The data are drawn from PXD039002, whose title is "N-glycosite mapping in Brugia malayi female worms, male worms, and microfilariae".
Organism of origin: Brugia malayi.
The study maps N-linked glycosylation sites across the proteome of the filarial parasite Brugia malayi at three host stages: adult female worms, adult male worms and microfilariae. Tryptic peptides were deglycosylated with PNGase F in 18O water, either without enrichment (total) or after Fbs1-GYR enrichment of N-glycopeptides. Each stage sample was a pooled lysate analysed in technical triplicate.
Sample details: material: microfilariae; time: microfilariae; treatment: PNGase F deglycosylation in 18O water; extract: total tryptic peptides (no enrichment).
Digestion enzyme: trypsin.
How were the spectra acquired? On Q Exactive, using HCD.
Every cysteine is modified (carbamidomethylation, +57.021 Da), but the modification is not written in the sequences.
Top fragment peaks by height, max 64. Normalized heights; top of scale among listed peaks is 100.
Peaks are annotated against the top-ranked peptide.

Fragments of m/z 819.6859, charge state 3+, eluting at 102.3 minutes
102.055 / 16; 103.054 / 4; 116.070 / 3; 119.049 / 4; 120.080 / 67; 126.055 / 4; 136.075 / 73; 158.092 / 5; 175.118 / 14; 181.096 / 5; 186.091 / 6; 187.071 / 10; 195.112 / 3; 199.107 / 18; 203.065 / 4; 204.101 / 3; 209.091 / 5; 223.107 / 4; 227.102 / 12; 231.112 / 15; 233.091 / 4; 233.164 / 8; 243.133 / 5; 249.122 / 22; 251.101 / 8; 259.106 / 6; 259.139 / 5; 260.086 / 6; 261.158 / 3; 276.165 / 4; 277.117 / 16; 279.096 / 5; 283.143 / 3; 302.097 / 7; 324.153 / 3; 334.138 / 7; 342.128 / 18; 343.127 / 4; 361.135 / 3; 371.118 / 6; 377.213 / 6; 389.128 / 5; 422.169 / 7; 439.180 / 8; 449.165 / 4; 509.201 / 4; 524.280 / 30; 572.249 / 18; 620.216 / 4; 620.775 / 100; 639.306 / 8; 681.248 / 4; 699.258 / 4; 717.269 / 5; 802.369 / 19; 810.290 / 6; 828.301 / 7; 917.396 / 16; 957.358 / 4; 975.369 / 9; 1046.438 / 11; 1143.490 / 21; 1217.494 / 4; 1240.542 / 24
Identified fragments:
y1+ +R 175.118
y2+ +T 276.165
y3+ +T 377.213
y4+ +F 524.280
y5+ +D 639.306
y6+ +Y 802.369
y7+ +D 917.396
y8+ +E 1046.438
y9+ +P 1143.490
y9++ 572.249
y10+ +P 1240.542
y10++ 620.775
b2+ +EF 277.117
b6+ 699.258
b7+ +E 828.301
b8+ +F 975.369
b10+ +IE 1217.494
y1-NH3+ 158.092
y2-NH3+ 259.139
b2-H2O+ 259.106
b3-H2O+ 422.169
b4-H2O+ 509.201
b6-H2O+ 681.248
b7-H2O+ 810.290
b8-H2O+ 957.358
a1+ 102.055
a2+ 249.122
GE internal 187.071
PP internal 195.112
EP-CO internal 199.107
SD internal 203.065
EP-H2O internal 209.091
YS-CO internal 223.107
EP internal 227.102
YS-H2O internal 233.091
FI-CO internal 233.164
IE internal 243.133
YS internal 251.101
SDG internal 260.086
FI internal 261.158
DY internal 279.096
DGE internal 302.097
EPP internal 324.153
GEF internal 334.138
PED internal 342.128
SDGE internal 389.128
PPED internal 439.180
DGEF internal 449.165
PEDYD internal 620.216
PPEDYD internal 717.269
Imm-F 120.080
Imm-Y 136.075
ID: EFYSDGEFIEPPEDYDFTTR
Confidence: 0.99
Modified residues: none | Chemical formula: C112H149N23O40 | Monoisotopic mass: 2456.0332 Da | Mass error: +1.1 ppm | Matched intensity: 92% | Backbone bonds with an ion: 14 of 19 | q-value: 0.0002 | Measured neutral mass: 2456.036 Da | Stretches of unproven order: E1-F2, Y3-G6, I9-E10